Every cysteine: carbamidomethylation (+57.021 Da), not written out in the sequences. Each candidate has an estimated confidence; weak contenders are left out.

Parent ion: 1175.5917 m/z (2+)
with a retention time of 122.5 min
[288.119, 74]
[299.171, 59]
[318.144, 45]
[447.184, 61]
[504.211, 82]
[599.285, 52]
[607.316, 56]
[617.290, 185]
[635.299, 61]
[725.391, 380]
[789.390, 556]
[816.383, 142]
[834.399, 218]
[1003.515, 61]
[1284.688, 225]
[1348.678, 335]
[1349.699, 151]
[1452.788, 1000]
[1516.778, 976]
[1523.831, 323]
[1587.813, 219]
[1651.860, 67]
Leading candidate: SFTEGLQAPAPTFTIPLM(ox)AEGR, highly likely
Modifications: oxidation on M18; Chemical formula: C105H164N26O33S; Monoisotopic mass: 2349.1675 Da; Precursor mass error: +0.6 ppm; Intensity explained: 88%; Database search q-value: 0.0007; From protein: phosphoribosylformylglycinamidine synthase (CHLRE_08g364800v5, A8J3Y6); Neutral mass: 2349.169 Da; Residues the ladder does not order: S1-L6, P9-A10, P11-F13, T14-I15, P16-R22
Peak assignments: {"1452.788": "y14-CH4SO", "1516.778": "y14", "789.390": "y7", "725.391": "y7-CH4SO", "1348.678": "y12", "1284.688": "y12-CH4SO", "1587.813": "y15", "834.399": "b8", "617.290": "b6-H2O", "816.383": "b8-H2O", "504.211": "b5-H2O", "288.119": "internal TEG", "447.184": "b4-H2O", "635.299": "b6", "1003.515": "y9", "299.171": "internal GLQ", "318.144": "b3-H2O"}

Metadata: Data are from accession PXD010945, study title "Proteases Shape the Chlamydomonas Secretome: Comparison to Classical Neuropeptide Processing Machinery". Biological source: Chlamydomonas reinhardtii. The proteins had been digested by trypsin. Measurements were performed with Orbitrap Fusion as the instrument.